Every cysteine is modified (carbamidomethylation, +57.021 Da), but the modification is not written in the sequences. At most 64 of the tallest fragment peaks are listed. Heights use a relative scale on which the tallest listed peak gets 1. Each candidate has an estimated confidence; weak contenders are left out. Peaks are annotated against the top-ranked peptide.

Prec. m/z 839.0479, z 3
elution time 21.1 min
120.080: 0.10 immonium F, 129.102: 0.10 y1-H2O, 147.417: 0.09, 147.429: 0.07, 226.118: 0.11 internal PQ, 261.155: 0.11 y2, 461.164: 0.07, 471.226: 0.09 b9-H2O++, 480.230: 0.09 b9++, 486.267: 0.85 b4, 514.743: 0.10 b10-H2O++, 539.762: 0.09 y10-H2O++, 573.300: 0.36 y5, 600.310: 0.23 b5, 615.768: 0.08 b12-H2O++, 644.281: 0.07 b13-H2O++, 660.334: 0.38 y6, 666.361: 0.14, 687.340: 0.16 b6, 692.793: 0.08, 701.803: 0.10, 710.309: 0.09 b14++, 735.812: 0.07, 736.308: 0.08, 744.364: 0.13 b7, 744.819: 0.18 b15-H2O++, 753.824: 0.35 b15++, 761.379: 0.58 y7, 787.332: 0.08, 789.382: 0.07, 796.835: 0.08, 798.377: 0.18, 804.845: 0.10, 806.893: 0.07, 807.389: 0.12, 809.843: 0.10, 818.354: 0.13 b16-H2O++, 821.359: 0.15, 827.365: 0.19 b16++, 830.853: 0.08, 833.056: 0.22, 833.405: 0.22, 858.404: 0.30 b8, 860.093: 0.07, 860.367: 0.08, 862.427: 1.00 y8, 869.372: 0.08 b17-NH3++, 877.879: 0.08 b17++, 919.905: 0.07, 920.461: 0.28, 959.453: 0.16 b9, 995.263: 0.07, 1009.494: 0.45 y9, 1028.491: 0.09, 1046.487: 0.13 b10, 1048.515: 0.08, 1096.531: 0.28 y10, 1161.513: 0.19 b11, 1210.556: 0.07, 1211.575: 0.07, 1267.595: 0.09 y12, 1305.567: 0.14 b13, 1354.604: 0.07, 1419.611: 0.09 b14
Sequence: SRELNSGNTSDSGNSFTTSSPQNK [very strong, 99%]
Calculated monoisotopic mass: 2514.1219 Da | Error: +0.0 ppm | Share of listed intensity explained: 71% | Neutral mass: 2514.122 Da

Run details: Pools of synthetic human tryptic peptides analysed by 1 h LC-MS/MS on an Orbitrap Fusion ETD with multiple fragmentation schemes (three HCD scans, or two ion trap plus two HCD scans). The sample: run type: standard. Fragmented by HCD. Origin: chemical peptide synthesis.